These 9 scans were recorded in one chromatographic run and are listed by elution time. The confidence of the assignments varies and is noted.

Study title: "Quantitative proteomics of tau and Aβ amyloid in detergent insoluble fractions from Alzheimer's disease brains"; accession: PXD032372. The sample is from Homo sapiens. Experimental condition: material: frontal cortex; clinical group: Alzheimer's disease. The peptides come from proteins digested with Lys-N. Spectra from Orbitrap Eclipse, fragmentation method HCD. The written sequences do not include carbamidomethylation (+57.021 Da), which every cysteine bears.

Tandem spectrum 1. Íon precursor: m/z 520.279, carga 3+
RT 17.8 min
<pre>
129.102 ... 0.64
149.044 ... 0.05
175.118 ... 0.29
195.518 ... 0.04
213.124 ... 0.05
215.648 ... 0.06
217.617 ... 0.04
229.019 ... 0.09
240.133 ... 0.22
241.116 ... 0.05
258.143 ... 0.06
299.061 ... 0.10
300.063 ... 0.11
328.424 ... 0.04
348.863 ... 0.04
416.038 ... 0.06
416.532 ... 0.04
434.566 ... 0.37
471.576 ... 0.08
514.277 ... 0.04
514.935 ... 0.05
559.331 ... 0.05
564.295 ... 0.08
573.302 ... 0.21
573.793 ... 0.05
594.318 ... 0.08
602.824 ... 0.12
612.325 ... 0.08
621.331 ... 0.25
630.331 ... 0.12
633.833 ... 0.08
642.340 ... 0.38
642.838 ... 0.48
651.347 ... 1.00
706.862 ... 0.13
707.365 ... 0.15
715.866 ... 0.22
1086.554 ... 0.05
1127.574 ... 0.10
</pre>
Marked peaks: y11(2+) 651.347, y11-17(2+) 642.838, b6 642.340, y11(3+) 434.566, y1 175.118, b2-18 240.133, y12(2+) 715.866, y12-17(2+) 707.365, y12-18(2+) 706.862, y10(2+) 602.824, y10-17(2+) 594.318, y3(2+) 215.648, b2 258.143, y4 559.331, b2-17 241.116, precursor-18(3+) 514.277
Top hit: KEPSTVSRDEVRR
P(correct): 99%

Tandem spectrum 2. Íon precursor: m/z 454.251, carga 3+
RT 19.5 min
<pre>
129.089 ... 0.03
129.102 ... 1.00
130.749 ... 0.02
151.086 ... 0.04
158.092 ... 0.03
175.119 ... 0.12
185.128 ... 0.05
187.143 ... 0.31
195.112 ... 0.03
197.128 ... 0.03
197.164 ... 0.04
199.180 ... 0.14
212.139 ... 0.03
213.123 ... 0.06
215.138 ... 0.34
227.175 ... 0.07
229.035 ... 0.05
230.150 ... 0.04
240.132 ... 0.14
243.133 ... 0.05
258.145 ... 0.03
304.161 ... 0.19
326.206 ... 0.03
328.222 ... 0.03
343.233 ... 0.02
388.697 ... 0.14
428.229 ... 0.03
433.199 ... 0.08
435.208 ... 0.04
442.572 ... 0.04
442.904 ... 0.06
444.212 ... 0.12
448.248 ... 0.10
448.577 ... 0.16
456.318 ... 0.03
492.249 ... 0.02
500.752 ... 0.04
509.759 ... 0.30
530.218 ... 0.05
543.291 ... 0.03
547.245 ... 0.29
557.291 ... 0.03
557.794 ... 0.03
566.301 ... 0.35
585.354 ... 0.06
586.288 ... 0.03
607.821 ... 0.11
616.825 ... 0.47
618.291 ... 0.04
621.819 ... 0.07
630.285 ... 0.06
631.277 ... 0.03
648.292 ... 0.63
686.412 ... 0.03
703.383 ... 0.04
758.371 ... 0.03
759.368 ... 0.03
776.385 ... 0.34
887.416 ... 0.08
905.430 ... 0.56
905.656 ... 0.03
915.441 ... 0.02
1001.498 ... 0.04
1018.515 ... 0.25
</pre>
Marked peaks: y5 648.292, y7 905.430, y10(2+) 616.825, y9(2+) 566.301, y6 776.385, internal-TL 215.138, internal-TL-28 187.143, y8(2+) 509.759, y4 547.245, y8 1018.515, y2 304.161, precursor-17(3+) 448.577, y6(2+) 388.697, internal-EK-18 240.132, internal-LI-28 199.180, y7-18(2+) 444.212, y1 175.119, y10-18(2+) 607.821, precursor-18(3+) 448.248, y3 433.199, y7-18 887.416, internal-LI 227.175, y5-18 630.285, b2-17 213.123, b5 585.354, y4-17 530.218, internal-IE 243.133, y8-18(2+) 500.752, b2 230.150, internal-TL-18 197.128, y9-17(2+) 557.794, y6-17 759.368, internal-TLI 328.222, y9-18(2+) 557.291, y6-18 758.371, b3-17 326.206, y1-17 158.092, b2-18 212.139, internal-EK 258.145, b4 456.318, b3 343.233
Top hit: KTLIEKTNEER
P(correct): 99%

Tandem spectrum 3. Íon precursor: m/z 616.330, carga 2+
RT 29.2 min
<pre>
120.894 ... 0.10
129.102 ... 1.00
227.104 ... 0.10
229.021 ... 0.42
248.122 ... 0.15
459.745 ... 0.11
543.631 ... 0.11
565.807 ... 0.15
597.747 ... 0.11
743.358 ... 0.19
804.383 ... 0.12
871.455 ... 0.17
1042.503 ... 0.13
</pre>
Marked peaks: b7 743.358, b8 871.455, y2 248.122
Top hit: KGEGEIEKLQT
P(correct): 90%

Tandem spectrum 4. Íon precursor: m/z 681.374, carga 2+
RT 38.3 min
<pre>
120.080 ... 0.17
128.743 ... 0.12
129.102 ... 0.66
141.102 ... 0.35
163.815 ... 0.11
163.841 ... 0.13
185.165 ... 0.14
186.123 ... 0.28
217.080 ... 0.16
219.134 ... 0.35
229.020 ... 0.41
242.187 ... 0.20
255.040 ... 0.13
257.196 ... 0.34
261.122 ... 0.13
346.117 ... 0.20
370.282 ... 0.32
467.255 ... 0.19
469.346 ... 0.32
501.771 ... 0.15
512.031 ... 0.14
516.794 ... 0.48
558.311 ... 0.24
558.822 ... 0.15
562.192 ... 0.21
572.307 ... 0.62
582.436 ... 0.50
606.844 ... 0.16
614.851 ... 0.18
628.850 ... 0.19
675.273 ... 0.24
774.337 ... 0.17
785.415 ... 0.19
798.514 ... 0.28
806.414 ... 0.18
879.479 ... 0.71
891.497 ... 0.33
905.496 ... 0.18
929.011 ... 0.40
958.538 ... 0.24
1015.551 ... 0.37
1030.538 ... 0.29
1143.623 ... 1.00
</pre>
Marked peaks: b10 1143.623, b10(2+) 572.307, b5 582.436, b9 1015.551, y2 219.134, b2 257.196, b3 370.282, b4 469.346, b7 798.514, b8 958.538, internal-CGQ 346.117, b11(2+) 628.850
Top hit: KKIVITDCGQLS
P(correct): 99%

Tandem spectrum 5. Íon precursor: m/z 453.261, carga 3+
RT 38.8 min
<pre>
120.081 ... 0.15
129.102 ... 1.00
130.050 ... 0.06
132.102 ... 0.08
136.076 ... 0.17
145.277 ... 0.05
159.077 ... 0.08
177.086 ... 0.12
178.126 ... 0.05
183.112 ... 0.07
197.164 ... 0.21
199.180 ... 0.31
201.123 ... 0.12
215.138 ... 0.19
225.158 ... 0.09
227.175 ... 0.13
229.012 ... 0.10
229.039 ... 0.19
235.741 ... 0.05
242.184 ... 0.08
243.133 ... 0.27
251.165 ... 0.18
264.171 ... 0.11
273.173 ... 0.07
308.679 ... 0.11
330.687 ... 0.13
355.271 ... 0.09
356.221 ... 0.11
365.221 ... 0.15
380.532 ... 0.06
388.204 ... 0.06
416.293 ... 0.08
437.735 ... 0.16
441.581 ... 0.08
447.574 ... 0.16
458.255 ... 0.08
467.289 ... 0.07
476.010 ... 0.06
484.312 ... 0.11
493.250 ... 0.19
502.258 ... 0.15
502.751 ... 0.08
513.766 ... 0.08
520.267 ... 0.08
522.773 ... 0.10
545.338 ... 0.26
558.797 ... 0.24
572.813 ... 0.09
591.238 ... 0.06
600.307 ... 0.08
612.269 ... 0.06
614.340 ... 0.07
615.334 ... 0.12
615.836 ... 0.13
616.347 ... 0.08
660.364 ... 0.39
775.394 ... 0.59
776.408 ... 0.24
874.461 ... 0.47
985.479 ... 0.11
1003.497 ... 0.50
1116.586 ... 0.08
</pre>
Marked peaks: y6 775.394, y8 1003.497, y7 874.461, y5 660.364, internal-LI-28 199.180, internal-IE 243.133, y4 545.338, y9(2+) 558.797, internal-IE-28 215.138, y8-18(2+) 493.250, y7(2+) 437.735, y8(2+) 502.258, internal-LI 227.175, y5(2+) 330.687, y10(2+) iso1 615.836, y10(2+) 615.334, y4-18(2+) 264.171, b4 484.312, y8-18 985.479, b2-17 225.158, b3 355.271, b2 242.184, y3 416.293, y9 1116.586, y1 132.102, y4(2+) 273.173, b4-17 467.289, y6(2+) 388.204
Top hit: KLIEVDDERKL
P(correct): 90%

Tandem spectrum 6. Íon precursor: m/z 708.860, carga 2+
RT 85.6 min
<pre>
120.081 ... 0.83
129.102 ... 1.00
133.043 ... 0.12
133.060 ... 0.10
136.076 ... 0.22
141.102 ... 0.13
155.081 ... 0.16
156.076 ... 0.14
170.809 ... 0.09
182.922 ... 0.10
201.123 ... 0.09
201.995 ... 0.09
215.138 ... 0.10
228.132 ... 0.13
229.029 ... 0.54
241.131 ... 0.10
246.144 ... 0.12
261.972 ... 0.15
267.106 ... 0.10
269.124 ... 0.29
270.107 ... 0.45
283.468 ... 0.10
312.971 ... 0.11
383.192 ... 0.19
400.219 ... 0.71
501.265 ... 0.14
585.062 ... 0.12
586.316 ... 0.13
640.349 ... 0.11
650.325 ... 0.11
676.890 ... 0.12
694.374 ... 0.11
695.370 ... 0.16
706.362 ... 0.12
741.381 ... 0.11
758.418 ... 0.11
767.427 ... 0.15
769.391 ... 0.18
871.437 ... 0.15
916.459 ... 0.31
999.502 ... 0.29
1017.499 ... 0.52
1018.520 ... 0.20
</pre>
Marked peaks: immonium F 120.081, y4 400.219, b9 1017.499, b8 916.459, internal-PGN 269.124, b9-18 999.502, immonium Y 136.076, y4-17 383.192, b7 769.391, y5 501.265, y2-18 228.132, y2 246.144
Top hit: KGTAYTFFTPGNL
P(correct): 90%

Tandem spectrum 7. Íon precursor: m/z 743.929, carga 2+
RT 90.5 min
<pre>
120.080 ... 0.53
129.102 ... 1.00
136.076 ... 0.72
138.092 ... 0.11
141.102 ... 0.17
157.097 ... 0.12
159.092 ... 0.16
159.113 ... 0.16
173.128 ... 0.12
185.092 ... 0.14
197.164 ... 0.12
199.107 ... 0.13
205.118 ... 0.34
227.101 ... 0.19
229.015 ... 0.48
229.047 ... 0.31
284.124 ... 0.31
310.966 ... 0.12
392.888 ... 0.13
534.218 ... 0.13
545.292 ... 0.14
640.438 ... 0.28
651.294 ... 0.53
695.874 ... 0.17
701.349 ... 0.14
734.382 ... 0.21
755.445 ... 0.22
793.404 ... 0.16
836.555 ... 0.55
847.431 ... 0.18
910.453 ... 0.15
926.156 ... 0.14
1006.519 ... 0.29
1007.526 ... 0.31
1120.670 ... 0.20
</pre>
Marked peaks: immonium Y 136.076, b8 836.555, y6 651.294, y2 205.118, internal-PEG 284.124, b6 640.438, y8 847.431, internal-PEGYS 534.218
Top hit: KLLSVVPVPEGYSV
P(correct): 60%

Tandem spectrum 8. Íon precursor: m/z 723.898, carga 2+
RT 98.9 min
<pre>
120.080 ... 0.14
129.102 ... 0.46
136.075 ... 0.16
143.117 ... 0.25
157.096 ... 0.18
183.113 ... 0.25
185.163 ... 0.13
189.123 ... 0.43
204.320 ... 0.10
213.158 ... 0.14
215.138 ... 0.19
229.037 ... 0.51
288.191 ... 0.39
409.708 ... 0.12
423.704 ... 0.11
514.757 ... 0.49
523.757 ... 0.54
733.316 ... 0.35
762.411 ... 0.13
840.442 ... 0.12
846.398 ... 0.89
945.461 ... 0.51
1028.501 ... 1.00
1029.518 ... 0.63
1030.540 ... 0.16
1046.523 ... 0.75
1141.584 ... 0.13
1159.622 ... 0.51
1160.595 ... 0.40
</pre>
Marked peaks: b10-18 1028.501, b8 846.398, b10 1046.523, b10(2+) 523.757, b9 945.461, b10-18(2+) 514.757, internal-VG-28 129.102, y2 189.123, y3 288.191, b7 733.316, internal-TI 215.138, internal-VG 157.096, internal-IV 213.158, internal-IV-28 185.163, b11-18 1141.584, b8(2+) 423.704
Top hit: KEASMEGIVTIVGL
P(correct): 90%

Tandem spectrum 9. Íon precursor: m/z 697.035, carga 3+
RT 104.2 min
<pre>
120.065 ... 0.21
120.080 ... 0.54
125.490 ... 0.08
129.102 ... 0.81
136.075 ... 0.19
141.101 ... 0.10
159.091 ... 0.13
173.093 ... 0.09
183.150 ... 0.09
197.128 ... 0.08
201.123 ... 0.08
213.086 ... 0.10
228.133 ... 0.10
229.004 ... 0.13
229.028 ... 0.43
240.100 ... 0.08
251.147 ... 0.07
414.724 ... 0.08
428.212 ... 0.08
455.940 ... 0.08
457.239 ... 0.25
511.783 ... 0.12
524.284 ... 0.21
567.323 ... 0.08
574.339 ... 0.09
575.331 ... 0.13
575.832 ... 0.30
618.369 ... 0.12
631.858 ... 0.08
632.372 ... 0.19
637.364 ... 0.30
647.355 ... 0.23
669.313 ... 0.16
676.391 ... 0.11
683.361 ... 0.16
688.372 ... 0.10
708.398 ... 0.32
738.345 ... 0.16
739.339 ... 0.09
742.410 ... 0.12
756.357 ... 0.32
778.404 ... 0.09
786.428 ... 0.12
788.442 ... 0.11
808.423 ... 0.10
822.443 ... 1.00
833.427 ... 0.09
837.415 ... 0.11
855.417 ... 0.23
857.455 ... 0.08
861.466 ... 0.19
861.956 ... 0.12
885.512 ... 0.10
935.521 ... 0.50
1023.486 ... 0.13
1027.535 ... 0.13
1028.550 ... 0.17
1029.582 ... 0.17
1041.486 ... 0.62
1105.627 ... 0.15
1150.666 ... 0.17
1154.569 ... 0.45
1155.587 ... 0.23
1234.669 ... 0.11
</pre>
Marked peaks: y7 822.443, b10 1041.486, immonium F 120.080, y8 935.521, b11 1154.569, b7 756.357, y6 708.398, y5 637.364, b4 457.239, b8 855.417, y4 524.284, y1 120.065, b16(2+) 861.466, b6 669.313, b7-18 738.345, y10 1105.627, b10-18 1023.486, b8-18 837.415, y11 1234.669, internal-PD 213.086, y15-17(2+) 808.423, internal-LN 228.133, b7-17 739.339, b8(2+) 428.212
Top hit: KEQAPDSVEGLLNALRFTT
P(correct): 99%